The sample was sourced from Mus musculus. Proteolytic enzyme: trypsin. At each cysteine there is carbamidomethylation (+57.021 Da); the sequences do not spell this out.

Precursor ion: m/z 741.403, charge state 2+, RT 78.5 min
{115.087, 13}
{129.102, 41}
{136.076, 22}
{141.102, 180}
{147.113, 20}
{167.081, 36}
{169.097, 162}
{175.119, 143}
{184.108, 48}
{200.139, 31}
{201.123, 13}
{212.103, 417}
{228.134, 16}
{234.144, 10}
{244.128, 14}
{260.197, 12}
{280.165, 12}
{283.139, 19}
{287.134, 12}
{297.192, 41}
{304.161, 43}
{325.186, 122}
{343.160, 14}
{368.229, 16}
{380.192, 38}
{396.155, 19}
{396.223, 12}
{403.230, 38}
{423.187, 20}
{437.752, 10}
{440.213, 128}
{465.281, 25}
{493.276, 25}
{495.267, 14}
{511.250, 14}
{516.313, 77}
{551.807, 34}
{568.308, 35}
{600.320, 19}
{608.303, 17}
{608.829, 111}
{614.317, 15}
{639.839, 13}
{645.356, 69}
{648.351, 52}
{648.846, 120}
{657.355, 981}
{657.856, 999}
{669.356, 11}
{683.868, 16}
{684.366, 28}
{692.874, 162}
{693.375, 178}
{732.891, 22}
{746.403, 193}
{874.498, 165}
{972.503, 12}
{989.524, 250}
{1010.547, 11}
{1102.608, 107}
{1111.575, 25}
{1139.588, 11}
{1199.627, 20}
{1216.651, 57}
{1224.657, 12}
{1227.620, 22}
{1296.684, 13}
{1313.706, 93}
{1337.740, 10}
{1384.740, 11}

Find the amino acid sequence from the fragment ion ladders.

The precursor has m/z 741.403 and charge 2+, which gives a neutral mass of 1480.791 Da.

y ions: C-terminus first, starting mass water plus a proton (19.018):
y1 175.119: +156.101 = R
y2 304.161: +129.042 = E
y3 403.230: +99.069 = V
y4 516.313: +113.083 = L/I
y5 645.356: +129.043 = E
y6 746.403: +101.047 = T
y7 874.498: +128.095 = K
y8 989.524: +115.026 = D
y9 1102.608: +113.084 = L/I
y10 1216.651: +114.043 = N
y11 1313.706: +97.055 = P
y12 1384.740: +71.034 = A
The last y ion falls 97.06 short of MH+, which corresponds to P

b ladder, read from the N-terminal end, beginning with a proton (1.007):
b2 169.097: +168.090 = maybe A + P; order not shown
b4 380.192: +211.095 = maybe N + P; order not shown
b5 493.276: +113.084 = L/I
b6 608.303: +115.027 = D

Assigned peptide PAPNIDKTELVER, theoretical mass 1480.789 Da. Note that the steps do not separate L from I.

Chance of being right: 99%
Labelled peaks:
m/z 175.119: y1 +R
m/z 304.161: y2 +E
m/z 403.230: y3 +V
m/z 516.313: y4 +L
m/z 645.356: y5 +E
m/z 746.403: y6 +T
m/z 874.498: y7 +K
m/z 437.752: y7++
m/z 989.524: y8 +D
m/z 495.267: y8++
m/z 1102.608: y9 +I
m/z 551.807: y9++
m/z 1216.651: y10 +N
m/z 608.829: y10++
m/z 1313.706: y11 +P
m/z 657.355: y11++
m/z 1384.740: y12 +A
m/z 692.874: y12++
m/z 169.097: b2 +PA
m/z 380.192: b4 +PN
m/z 493.276: b5 +I
m/z 608.303: b6 +D
m/z 287.134: y2-NH3
m/z 972.503: y8-NH3
m/z 1199.627: y10-NH3
m/z 600.320: y10-NH3++
m/z 1296.684: y11-NH3
m/z 648.351: y11-H2O++
m/z 648.846: y11-NH3++
m/z 683.868: y12-H2O++
m/z 684.366: y12-NH3++
m/z 141.102: a2
m/z 465.281: a5
m/z 732.891: precursor-NH3++
m/z 184.108: internal PN-CO
m/z 200.139: internal NI-CO
m/z 212.103: internal PN
m/z 228.134: internal NI
m/z 244.128: internal DK
m/z 283.139: internal APN
m/z 325.186: internal PNI
m/z 343.160: internal NID
m/z 396.223: internal APNI
m/z 440.213: internal PNID
m/z 568.308: internal PNIDK
m/z 669.356: internal PNIDKT
m/z 657.856: y11++ isotope
m/z 693.375: y12++ isotope